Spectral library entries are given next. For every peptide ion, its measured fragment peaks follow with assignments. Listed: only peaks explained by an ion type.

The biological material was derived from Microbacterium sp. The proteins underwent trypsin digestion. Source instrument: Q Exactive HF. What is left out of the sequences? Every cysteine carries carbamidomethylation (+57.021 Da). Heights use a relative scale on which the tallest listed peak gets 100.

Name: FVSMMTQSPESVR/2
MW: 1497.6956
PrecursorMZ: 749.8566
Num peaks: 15
120.081 82 immonium F
175.120 9 y1
219.149 100 a2
247.144 43 b2
316.164 29 b3-18
334.175 32 b3
361.215 9 y3
587.315 31 y5
674.352 26 y6
785.381 9 y7-17
802.403 17 y7
903.453 82 y8
1034.500 53 y9
1165.537 12 y10
1252.563 81 y11
Reliability: 99%